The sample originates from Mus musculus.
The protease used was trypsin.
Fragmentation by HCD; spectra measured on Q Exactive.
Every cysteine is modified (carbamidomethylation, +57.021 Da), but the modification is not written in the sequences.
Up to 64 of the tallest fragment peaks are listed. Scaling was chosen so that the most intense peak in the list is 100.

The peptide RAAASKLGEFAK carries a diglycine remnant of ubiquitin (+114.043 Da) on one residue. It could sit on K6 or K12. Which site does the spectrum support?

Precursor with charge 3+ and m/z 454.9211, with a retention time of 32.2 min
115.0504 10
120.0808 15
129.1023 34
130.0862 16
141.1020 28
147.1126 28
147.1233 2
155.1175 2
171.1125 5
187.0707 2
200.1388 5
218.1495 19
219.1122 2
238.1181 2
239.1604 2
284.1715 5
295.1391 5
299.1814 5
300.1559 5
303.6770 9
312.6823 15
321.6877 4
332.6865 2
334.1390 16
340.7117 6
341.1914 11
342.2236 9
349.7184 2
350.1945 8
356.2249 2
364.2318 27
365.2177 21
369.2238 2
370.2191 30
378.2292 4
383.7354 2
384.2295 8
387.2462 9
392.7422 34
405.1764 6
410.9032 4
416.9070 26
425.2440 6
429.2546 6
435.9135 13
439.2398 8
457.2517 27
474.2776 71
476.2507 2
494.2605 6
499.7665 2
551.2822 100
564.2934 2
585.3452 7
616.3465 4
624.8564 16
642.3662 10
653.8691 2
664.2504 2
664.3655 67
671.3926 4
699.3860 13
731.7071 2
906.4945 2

The modification must be on K6, not on K12, to fit y1 at 147.1126, y5 at 551.2822 and y6 at 664.3655. The position is K6, as in RAAASK[GG]LGEFAK.

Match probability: 0.99
Fragment matches:
551.2822	y5
664.3655	y6
129.1023	y1-H2O
370.2191	b4
147.1126	y1
457.2517	b5
365.2177	y3
218.1495	y2
334.1390	internal GEF
130.0862	y1-NH3
120.0808	imm(F)
699.3860	b6
341.1914	b6-H2O++
342.2236	a4
439.2398	b5-H2O
350.1945	b6++
429.2546	a5
405.1764	internal GEFA
494.2605	y4
171.1125	internal LG
200.1388	y2-H2O
299.1814	b3
300.1559	internal LGE
671.3926	a6
187.0707	internal GE
476.2507	y4-H2O
499.7665	b9++
906.4945	y7
332.6865	y6++
219.1122	internal FA